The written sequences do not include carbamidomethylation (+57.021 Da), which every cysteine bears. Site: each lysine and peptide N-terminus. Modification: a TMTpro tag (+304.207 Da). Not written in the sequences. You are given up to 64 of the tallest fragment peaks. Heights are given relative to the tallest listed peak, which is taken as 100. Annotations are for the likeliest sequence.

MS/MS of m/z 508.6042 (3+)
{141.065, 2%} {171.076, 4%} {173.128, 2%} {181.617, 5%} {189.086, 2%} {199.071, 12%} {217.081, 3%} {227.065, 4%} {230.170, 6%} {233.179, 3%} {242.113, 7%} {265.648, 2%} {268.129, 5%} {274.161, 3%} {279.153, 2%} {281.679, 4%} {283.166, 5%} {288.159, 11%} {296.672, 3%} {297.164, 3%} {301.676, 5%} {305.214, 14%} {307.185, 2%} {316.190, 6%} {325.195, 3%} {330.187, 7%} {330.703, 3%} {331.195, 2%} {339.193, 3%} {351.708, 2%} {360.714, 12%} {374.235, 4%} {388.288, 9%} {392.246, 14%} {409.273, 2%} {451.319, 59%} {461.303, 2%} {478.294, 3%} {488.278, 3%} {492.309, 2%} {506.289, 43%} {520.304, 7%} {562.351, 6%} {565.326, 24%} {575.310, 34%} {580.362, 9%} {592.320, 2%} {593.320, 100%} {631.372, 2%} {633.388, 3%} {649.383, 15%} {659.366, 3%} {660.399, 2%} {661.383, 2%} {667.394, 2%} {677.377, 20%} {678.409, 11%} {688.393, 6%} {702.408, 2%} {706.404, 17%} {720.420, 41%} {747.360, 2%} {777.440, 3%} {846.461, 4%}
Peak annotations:
- y1, 451.319
- y2, 580.362
- y3, 747.360
- b1, 392.246
- b2, 506.289
- b3, 593.320
- b4, 706.404
- b5, 777.440
- y2-18, 562.351
- y2-18^2, 281.679
- y3-98, 649.383
- y3-98^2, 325.195
- y4-98, 720.420
- y4-98^2, 360.714
- b2-18, 488.278
- b3-18, 575.310
- b4-18, 688.393
- b6-98, 846.461
- a2, 478.294
- a3, 565.326
- a4, 678.409
- whole tag, 305.214
Shortlist:
* SNSLAS[+79.9663]EK	99%
Modifications: phosphorylation on S6
Formula: C49[13C]14H109N12[15N]4O24P
Calculated mass: 1522.7889 Da
Error: +1.2 ppm
Intensity explained: 71%
Backbone bonds with an ion: 7 of 7
Protein: TBC1 domain family member 4 (TBC1D4, O60343)
Observed mass: 1522.791 Da

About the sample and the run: Sample origin: Homo sapiens. The sample: strain: RPE1; material: cells; tmt mix: wild type and Cdh1 mutant, barasertib and untreated. The proteins were cleaved with trypsin. Precursors were fragmented using HCD; instrument: Orbitrap Eclipse.